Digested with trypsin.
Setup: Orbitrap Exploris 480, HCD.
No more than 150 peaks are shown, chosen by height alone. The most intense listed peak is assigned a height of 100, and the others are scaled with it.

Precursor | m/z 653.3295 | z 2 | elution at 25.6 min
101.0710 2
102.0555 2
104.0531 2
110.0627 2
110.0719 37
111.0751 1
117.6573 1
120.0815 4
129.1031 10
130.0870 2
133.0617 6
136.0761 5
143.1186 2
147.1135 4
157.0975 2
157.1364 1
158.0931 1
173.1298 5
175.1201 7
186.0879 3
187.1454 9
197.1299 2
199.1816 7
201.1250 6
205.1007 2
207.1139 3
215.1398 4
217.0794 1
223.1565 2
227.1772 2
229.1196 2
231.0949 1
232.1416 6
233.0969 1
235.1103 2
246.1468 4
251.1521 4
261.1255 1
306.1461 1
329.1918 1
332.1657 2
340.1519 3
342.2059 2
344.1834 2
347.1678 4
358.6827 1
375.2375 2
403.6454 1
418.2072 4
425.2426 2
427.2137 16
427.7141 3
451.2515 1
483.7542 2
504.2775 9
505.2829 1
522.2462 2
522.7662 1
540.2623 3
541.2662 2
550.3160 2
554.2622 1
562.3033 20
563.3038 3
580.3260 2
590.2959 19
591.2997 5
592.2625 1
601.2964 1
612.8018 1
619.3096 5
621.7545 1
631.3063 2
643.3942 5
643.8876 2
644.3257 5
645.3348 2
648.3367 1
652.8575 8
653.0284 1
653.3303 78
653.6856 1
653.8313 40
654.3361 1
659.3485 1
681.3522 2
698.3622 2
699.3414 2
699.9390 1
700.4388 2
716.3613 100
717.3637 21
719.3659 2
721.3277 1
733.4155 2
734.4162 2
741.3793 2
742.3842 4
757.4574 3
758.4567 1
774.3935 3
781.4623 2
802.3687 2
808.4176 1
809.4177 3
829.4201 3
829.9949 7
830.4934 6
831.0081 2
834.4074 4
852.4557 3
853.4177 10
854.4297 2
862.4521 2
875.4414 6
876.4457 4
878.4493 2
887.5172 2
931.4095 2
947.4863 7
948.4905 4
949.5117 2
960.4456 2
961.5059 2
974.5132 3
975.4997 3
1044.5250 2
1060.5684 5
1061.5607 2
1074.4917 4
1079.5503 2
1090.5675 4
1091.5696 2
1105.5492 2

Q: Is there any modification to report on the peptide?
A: Affirmative: cyclisation to pyroglutamate on the N-terminus.

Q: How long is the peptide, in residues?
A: The peptide has 11 residues.

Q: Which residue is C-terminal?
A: Arginine, written R.

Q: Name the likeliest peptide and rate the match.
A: [Gln->pyro-Glu]-QLDLHPDELSR
Probability: 0.99
Other possibilities: none close

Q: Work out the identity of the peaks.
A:
m/z 101.07: Imm-Q
m/z 102.06: Imm-E
m/z 110.07: Imm-H
m/z 111.08: Imm-H isotope
m/z 158.09: y1-NH3
m/z 173.13: internal LS-CO
m/z 175.12: y1
m/z 197.13: a2
m/z 201.13: internal LS
m/z 207.11: b2-H2O
m/z 223.16: internal LH-CO
m/z 229.12: internal LD
m/z 251.15: internal LH
m/z 340.15: b3
m/z 342.21: internal LDL
m/z 344.18: b6++
m/z 358.68: y6++
m/z 375.24: y3
m/z 418.21: y7-H2O++
m/z 427.21: y7++
m/z 427.71: y7++ isotope
m/z 483.75: y8++
m/z 504.28: y4
m/z 505.28: y4 isotope
m/z 522.77: b9++
m/z 562.30: a5
m/z 563.30: a5 isotope
m/z 590.30: b5
m/z 591.30: b5 isotope
m/z 601.30: y5-H2O
m/z 619.31: y5
m/z 644.33: p-H2O++
m/z 653.33: p++
m/z 653.83: p++ isotope
m/z 654.34: p++ 2nd isotope
m/z 698.36: y6-H2O
m/z 699.34: y6-NH3
m/z 716.36: y6
m/z 717.36: y6 isotope
m/z 802.37: b7
m/z 853.42: y7
m/z 931.41: b8
m/z 1044.53: b9

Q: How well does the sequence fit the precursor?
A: The calculated value is m/z 653.3253, and the resulting error is +6.4 ppm.

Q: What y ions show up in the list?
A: y1, y3, y4, y5, y6, y7 and y8.

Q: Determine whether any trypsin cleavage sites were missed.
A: Zero missed sites.

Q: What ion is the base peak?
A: The ion at m/z 716.3613 is y6, corresponding to the last 6 residues (PDELSR), charge 1+.